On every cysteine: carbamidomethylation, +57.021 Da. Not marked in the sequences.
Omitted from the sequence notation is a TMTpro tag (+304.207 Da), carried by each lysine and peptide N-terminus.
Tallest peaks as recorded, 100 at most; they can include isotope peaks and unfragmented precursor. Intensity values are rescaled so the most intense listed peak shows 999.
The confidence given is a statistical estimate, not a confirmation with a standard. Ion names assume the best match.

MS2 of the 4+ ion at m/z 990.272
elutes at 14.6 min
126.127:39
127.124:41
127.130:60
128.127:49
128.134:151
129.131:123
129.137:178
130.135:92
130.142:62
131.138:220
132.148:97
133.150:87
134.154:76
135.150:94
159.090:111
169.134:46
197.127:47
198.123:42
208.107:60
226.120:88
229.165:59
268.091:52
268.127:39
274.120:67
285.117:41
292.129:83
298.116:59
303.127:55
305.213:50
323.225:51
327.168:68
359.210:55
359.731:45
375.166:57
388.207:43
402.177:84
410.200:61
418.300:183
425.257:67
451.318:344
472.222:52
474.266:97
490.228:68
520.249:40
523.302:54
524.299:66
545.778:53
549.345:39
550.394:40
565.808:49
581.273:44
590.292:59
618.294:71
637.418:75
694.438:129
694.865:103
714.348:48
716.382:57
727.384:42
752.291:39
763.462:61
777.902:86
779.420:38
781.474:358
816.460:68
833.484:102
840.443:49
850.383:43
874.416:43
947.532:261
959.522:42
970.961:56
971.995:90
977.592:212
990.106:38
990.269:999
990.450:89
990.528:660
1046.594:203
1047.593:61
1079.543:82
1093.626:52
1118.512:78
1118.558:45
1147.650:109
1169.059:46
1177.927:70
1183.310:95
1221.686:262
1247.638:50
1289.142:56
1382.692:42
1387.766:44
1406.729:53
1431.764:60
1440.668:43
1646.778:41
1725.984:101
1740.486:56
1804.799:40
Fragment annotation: 451.318 y1 +K | 550.394 y2 +V | 637.418 y3 +S | 694.438 y4 +G | 781.474 y5 +S | 977.592 y7 +PV | 418.300 b1 +I | 549.345 b2 +M | 833.484 b5 +GLN | 947.532 b6 +N | 1046.594 b7 +V | 1147.650 b8 +T | 763.462 y5-H2O | 816.460 b5-NH3 | 1431.764 b11-H2O | 990.269 prec⁴⁺ | 285.117 SQS-H2O internal | 303.127 SQS internal | 327.168 PQT internal | 402.177 QSW internal | 490.228 PQTY internal | 159.090 immonium W | 305.213 intact tag | 126.127 reporter | 127.124 reporter | 127.130 reporter | 128.127 reporter | 128.134 reporter | 129.131 reporter | 129.137 reporter | 130.135 reporter | 130.142 reporter | 131.138 reporter | 132.148 reporter | 133.150 reporter | 134.154 reporter | 135.150 reporter | 990.528 prec⁴⁺ isotope | 1047.593 b7 isotope
Best hit: IMGLNNVTSQSWQPQTYQICLVDPVSGSVK
Confidence in the match: very likely
Not ruled out: none
Mods: only the fixed ones; Molecular formula: C162[13C]14H283N41[15N]4O53S2; Calculated mass: 3957.0625 Da; Backbone bonds with an ion: 12 of 29; Protein: Rab3 GTPase-activating protein non-catalytic subunit (RAB3GAP2, Q9H2M9); Protein positions: 504-533

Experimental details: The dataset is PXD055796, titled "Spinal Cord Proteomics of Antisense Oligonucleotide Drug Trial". The sample was taken from Homo sapiens. The sample: run type: fraction series; material: spinal cord tissue; extract: high-pH reversed-phase peptide fraction; fraction: 28. The proteins had been digested by trypsin. The instrument in this experiment was Orbitrap Astral; ions were fragmented by HCD.